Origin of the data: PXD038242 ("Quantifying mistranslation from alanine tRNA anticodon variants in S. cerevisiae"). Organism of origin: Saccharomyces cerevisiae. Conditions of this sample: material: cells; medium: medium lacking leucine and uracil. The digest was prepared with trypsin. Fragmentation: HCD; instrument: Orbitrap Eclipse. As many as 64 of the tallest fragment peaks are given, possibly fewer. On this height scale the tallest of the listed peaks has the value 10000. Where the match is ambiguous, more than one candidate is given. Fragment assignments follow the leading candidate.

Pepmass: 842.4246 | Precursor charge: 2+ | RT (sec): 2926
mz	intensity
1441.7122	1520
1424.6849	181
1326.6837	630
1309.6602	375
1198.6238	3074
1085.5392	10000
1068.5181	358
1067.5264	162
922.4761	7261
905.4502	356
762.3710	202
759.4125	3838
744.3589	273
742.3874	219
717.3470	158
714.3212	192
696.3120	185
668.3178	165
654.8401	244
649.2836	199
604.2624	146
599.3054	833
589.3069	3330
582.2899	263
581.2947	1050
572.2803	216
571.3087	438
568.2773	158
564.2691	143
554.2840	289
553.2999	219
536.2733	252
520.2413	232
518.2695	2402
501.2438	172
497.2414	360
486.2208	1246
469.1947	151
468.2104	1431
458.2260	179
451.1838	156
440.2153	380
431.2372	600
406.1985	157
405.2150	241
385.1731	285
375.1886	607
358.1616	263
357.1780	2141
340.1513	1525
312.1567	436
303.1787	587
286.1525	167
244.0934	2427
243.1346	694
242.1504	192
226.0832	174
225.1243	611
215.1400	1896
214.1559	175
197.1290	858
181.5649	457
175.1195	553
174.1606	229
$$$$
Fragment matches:
ion	m/z
y1+	175.1195
internal QL-CO	214.1559
a2+	215.1400
b2-H2O+	225.1243
internal QL	242.1504
b2+	243.1346
internal DQ	244.0934
y2-NH3+	286.1525
y2+	303.1787
b3-H2O+	340.1513
internal IDQ	357.1780
b3+	358.1616
internal QLY	405.2150
y3+	431.2372
a4+	458.2260
b4-H2O+	468.2104
b4-NH3+	469.1947
b4+	486.2208
internal YYK(+42.01)	497.2414
y4-NH3+	501.2438
y4+	518.2695
internal DQLY	520.2413
internal QLYY	568.2773
a5+	571.3087
y5-NH3+	572.2803
b5-H2O+	581.2947
y5+	589.3069
b5+	599.3054
y10-H2O++	654.8401
y6-NH3+	742.3874
b6-H2O+	744.3589
y6+	759.4125
b6+	762.3710
y7-NH3+	905.4502
y7+	922.4761
y8-H2O+	1067.5264
y8-NH3+	1068.5181
y8+	1085.5392
y9+	1198.6238
y10-NH3+	1309.6602
y10+	1326.6837
y11-NH3+	1424.6849
y11+	1441.7122
Proposed peptide: EIDQLYYK(+42.01)ASQQR (secure, 99%)
Formula: C74H114N20O25
Theoretical neutral mass: 1682.8264 Da
Precursor mass error: +4.9 ppm
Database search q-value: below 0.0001
Protein: Heat shock protein STI1 (STI1, P15705)
Observed mass: 1682.835 Da